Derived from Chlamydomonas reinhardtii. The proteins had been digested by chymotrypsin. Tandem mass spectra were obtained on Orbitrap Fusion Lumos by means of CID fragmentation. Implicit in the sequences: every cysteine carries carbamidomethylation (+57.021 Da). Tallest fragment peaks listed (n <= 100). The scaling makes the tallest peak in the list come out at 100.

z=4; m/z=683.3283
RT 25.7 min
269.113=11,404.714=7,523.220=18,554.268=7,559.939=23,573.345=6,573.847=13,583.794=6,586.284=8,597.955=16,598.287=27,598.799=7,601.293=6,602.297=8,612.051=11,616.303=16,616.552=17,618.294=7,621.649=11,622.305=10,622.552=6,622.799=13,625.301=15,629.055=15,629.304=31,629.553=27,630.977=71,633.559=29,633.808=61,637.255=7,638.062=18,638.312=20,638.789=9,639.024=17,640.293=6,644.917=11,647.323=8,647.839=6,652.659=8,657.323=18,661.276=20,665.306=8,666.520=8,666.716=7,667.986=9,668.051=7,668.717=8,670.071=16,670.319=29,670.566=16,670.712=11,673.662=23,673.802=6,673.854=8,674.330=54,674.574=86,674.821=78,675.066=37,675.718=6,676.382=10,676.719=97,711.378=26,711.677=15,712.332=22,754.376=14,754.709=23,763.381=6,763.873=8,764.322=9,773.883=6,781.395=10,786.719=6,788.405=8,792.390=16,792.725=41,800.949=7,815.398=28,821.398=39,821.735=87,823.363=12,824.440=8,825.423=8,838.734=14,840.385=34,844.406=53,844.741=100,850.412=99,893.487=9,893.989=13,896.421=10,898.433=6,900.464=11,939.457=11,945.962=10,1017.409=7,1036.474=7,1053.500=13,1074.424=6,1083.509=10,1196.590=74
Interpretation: RGRM(ox)STKEVDEQMLNVQNKNSSY (uncertain, 60%); else RGRMSTKEVDEQM(ox)LNVQNKNSSY (outside chance, 30%)
The peaks do not settle the modification site.
From protein: Tubulin beta-1/beta-2 chain (TUBB1, P04690)
Protein's organism: Chlamydomonas reinhardtii
Identified fragments for the leading candidate: b22^3+ = 850.412, b21^3+ iso1 = 821.735, b16^3+ = 630.977, b20^3+ iso1 = 792.725, b21^3+ = 821.398, y7 = 840.385, y5 = 598.287, b17^3+ = 673.662, b19^3+ iso1 = 754.709, b14^3+ = 559.939, y6 = 712.332, b20^3+ = 792.390, b15^3+ = 597.955, b18^3+ = 711.677, b19^3+ = 754.376, y9 = 1053.500, y7-NH3 = 823.363, y2 = 269.113, y8 = 939.457, b16^2+ = 945.962, b15^2+ = 896.421, b5-H2O = 586.284, y9-NH3 = 1036.474, y10^2+ = 583.794